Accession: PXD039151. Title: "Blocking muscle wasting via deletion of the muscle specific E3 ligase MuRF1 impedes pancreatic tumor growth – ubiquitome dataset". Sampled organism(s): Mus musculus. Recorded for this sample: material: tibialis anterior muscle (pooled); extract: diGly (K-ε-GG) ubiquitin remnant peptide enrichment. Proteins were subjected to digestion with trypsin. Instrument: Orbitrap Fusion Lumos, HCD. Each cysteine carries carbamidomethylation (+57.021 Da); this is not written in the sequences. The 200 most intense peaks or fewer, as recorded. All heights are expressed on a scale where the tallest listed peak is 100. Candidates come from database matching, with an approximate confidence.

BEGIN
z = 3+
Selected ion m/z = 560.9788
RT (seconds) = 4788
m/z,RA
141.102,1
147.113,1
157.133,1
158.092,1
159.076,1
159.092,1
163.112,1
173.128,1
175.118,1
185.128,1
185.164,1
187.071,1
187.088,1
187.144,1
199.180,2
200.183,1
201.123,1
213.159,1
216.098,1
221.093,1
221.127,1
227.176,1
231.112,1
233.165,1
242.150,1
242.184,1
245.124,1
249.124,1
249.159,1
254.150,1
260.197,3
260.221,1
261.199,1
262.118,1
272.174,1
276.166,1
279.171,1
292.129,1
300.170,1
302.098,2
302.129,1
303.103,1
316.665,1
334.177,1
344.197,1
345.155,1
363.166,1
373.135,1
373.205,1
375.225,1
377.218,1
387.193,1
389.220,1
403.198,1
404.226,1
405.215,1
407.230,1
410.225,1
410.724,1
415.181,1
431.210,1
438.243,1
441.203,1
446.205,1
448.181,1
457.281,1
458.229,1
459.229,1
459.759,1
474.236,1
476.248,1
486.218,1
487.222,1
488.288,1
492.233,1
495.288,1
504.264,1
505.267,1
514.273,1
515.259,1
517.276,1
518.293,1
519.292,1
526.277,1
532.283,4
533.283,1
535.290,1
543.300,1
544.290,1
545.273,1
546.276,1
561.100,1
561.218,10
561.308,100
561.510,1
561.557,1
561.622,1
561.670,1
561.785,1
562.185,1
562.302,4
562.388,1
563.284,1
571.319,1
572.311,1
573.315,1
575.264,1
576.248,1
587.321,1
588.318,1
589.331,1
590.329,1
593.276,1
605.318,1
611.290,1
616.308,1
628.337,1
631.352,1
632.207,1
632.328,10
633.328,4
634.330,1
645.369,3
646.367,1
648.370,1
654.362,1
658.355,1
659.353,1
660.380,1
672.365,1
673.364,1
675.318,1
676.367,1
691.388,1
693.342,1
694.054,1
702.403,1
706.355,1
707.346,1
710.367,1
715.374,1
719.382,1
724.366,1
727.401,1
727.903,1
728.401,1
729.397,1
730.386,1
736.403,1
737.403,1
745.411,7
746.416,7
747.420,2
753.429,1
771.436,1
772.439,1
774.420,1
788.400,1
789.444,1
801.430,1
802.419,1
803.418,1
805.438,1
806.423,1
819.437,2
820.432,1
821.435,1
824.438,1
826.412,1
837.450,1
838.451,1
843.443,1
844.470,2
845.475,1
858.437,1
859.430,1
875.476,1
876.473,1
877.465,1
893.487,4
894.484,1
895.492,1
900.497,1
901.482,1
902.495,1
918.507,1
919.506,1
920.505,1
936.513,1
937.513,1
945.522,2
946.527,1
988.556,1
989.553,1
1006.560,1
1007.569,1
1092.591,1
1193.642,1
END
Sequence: LLFNTFTVLAGEDLK (very strong)
Theoretical neutral mass: 1679.9134 Da
Intensity explained: 22%
Cleavages seen: 11 of 14
From protein: Titin (Ttn, A2ASS6)
Neutral mass: 1679.915 Da
Residues whose order the peaks leave open: F3-N4, A10-G11
Fragment assignments:
y1: 147.113
a2: 199.180
a2 isotope: 200.183
b2: 227.176
int. LAG: 242.150
y2-H2O: 242.184
y2: 260.197
y2 isotope: 261.199
int. GED: 302.098
int. GED isotope: 303.103
y6++: 316.665
int. FNT-H2O: 345.155
int. FNT: 363.166
int. AGED: 373.135
y7++: 373.205
y3: 375.225
int. GEDL: 415.181
int. LFNT: 476.248
b4: 488.288
y4: 504.264
y4 isotope: 505.267
b5-H2O: 571.319
b5-NH3: 572.311
b5-NH3 isotope: 573.315
b5: 589.331
y6: 632.328
y6 isotope: 633.328
y6 2nd isotope: 634.330
b6-NH3: 719.382
y7-H2O: 727.401
y7-H2O isotope: 728.401
b6: 736.403
b6 isotope: 737.403
y7: 745.411
b7-H2O: 819.437
b7: 837.450
b7 isotope: 838.451
y8: 844.470
y8 isotope: 845.475
b8-H2O: 918.507
b8-NH3: 919.506
b8-NH3 isotope: 920.505
b8: 936.513
b8 isotope: 937.513
y9: 945.522
y9 isotope: 946.527
y10: 1092.591
y11: 1193.642
Probably co-isolated: ASLYGAILFTLQQTR (3+, m/z 561.31): b2 159.076, y1 175.118, y2 276.166, y3 404.226, y4 532.283, b6 563.284, y5 645.369, b7 676.367, y6 746.416, b8 789.444, y7 893.487, y8 1006.560